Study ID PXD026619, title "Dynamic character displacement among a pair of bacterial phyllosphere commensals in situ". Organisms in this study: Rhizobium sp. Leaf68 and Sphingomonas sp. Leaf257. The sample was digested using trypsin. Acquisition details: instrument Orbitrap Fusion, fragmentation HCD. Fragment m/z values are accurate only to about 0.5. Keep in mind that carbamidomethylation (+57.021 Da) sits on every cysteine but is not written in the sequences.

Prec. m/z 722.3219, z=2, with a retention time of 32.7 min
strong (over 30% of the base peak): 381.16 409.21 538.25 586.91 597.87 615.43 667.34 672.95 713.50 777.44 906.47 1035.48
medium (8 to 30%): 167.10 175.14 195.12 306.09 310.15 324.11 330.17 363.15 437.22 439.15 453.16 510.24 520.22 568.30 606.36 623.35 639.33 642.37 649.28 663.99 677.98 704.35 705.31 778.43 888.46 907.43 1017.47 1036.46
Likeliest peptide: VDGHEEGPSVMMR [0.99]
Mods: none; Calculated monoisotopic mass: 1442.6282 Da; Precursor error: +0.7 ppm; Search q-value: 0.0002; Source protein: Small ribosomal subunit protein bS6 (rpsF, A0A147IQX6); Protein positions: 93-105; Order not shown by the fragments: G7-P8, S9-V10
Ions assigned: 175.14 (y1), 306.09 (y2), 409.21 (b4), 437.22 (y3), 510.24 (a5), 520.22 (b5-18), 538.25 (b5), 586.91 (y10^2+), 606.36 (y5-17 or y11-18^2+), 615.43 (y11^2+), 623.35 (y5), 639.33 (a6), 649.28 (b6-18), 663.99 (y12-18^2+), 667.34 (b6), 672.95 (y12^2+), 713.50 (parent-18^2+), 777.44 (y7), 778.43 (y7 iso1), 888.46 (y8-18), 906.47 (y8), 907.43 (y8 iso1), 1017.47 (y9-18), 1035.48 (y9), 1036.46 (y9 iso1)